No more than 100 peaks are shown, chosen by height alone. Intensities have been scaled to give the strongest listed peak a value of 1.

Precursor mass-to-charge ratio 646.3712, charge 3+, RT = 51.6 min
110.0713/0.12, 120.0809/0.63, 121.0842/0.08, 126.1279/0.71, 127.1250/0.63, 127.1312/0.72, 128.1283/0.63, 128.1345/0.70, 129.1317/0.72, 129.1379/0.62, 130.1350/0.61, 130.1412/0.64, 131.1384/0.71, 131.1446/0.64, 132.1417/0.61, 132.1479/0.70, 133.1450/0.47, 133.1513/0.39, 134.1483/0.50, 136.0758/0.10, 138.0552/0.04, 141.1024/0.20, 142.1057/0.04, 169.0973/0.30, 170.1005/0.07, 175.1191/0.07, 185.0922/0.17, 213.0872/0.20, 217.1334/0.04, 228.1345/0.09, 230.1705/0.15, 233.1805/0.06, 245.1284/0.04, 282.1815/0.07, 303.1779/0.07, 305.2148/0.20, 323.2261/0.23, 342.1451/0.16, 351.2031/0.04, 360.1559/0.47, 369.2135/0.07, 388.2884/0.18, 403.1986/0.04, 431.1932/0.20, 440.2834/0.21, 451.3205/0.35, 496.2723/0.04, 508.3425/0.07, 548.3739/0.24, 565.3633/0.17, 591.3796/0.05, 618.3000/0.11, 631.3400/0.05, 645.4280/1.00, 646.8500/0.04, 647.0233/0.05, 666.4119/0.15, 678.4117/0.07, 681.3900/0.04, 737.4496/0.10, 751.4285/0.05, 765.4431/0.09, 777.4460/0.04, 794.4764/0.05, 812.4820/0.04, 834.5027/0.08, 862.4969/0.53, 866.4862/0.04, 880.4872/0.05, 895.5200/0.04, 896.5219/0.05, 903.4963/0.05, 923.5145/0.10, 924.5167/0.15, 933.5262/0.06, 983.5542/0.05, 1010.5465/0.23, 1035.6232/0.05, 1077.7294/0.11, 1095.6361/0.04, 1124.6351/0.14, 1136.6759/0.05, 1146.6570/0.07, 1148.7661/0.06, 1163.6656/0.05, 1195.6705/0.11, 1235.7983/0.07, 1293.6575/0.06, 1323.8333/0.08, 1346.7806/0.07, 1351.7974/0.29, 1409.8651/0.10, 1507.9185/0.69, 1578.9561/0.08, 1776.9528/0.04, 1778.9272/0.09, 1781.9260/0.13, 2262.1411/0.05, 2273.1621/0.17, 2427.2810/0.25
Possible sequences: {"DPFAPSSSAK(tmtpro)PPK(tmtpro)": "99%"}
Matched intensity: 64% | Backbone bonds with an ion: 9 of 12 | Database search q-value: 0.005 | Organism: Rattus norvegicus | Measured neutral mass: 1936.092 Da | Order not shown by the fragments: D1-P2, K10-P11
What each peak is: reporter (127.1312), reporter (129.1317), reporter (131.1384), reporter (126.1279), reporter (132.1479), reporter (128.1345), reporter (130.1412), reporter (131.1446), imm(F) (120.0809), reporter (127.1250), reporter (128.1283), reporter (129.1379), reporter (132.1417), reporter (130.1350), int PSSSAK(tmtpro) (862.4969), reporter (134.1483), b3 (360.1559), reporter (133.1450), reporter (133.1513), y1 (451.3205), y2 (548.3739), cleaved tag (305.2148), b4 (431.1932), b2 (213.0872), a2 (185.0922), b3-H2O (342.1451), y4 (1077.7294), y8 (1409.8651), imm(F) isotope (121.0842), int SSAK(tmtpro) (678.4117), y6 (1235.7983), y5 (1148.7661), int SAK(tmtpro) (591.3796), a4 (403.1986)

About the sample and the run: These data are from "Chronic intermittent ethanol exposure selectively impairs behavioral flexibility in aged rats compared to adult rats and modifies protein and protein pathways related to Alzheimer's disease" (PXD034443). Sample origin: Rattus norvegicus. Sample conditions: material: hippocampus; time: young adult (8 weeks old at start); tmt mix: ethanol gavage and water gavage rats; fraction: 3. Protease for the digest: trypsin. Spectrometer: Q Exactive HF.